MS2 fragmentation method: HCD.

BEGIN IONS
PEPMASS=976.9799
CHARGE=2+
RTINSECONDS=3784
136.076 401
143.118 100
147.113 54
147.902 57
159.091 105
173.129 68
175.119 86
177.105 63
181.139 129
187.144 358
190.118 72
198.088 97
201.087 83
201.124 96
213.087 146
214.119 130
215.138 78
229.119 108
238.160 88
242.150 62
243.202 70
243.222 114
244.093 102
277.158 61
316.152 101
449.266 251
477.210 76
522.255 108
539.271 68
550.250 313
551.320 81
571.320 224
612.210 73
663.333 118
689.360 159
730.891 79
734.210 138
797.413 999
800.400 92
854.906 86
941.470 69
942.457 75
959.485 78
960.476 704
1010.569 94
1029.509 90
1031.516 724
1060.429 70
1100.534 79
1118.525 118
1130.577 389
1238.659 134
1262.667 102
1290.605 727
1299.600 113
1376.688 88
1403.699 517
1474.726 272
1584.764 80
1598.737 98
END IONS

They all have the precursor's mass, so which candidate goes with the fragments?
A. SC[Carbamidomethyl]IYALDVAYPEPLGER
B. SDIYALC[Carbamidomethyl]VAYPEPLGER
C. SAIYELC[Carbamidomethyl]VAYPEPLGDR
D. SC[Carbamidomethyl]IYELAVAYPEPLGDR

The peptide is SDIYALC[Carbamidomethyl]VAYPEPLGER (B).

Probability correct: 99%
Peak annotations:
immonium Y 136.08
y(1) 175.12
int DI-CO 201.12
int DI 229.12
b(3) 316.15
a(5) 522.26
b(5) 550.25
y(5) 571.32
b(6) 663.33
y(7) 797.41
y(8)-H2O 942.46
y(8) 960.48
y(9) 1031.52
y(10) 1130.58
y(11) 1290.61
y(12) 1403.70
y(13) 1474.73